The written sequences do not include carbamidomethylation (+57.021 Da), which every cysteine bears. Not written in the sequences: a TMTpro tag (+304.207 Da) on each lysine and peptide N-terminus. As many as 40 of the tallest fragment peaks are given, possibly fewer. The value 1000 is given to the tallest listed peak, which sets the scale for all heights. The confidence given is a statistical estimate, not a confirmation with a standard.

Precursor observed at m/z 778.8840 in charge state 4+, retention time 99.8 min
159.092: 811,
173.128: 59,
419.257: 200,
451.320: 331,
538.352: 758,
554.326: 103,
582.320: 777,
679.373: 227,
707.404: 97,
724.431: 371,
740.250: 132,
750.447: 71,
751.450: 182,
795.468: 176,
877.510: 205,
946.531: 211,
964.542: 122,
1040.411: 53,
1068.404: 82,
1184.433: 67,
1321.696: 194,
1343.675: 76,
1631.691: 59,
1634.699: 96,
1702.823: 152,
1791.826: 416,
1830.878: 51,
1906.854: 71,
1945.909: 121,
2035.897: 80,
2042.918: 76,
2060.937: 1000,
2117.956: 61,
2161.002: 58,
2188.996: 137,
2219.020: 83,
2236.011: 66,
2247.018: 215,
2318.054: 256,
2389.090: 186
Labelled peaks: y(1)+ +K (451.320), y(2)+ +S (538.352), y(3)+ +W (724.431), y(4)+ +A (795.468), y(12)+ (1791.826), y(13)+ +D (1906.854), y(14)+ +E (2035.897), y(16)+ +SI (2236.011), b(1)+ +N (419.257), b(2)+ +Y (582.320), b(3)+ +P (679.373), b(5)+ +VV (877.510), b(6)+ +S (964.542), b(9)+ +IED (1321.696), b(12)+ +PFD[Cation:Na] (1702.823), b(13)+ +Q (1830.878), b(14)+ +D (1945.909), b(15)+ +D (2060.937), b(16)+ +W (2247.018), b(17)+ +A (2318.054), b(18)+ +A (2389.090), y(3)-NH3+ (707.404), b(6)-H2O+ (946.531), b(15)-H2O+ (2042.918), a(2)+ (554.326), a(16)+ (2219.020), int PFD[Cation:Na]QDD (740.250), imm W (159.092)
Ranking: {"NYPVVSIEDPFDQDDWAAWSK plus a sodium ion in place of a proton (+21.982 Da), site not determined": "fairly high, 90%"}

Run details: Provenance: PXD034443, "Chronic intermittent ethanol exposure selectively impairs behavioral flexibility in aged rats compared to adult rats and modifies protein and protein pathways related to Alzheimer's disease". Sampled organism(s): Rattus norvegicus. Conditions of this sample: material: hippocampus; time: aged (70 weeks old at start); tmt mix: ethanol gavage and water gavage rats; fraction: 23. Protease for the digest: trypsin. The instrument in this experiment was Q Exactive HF.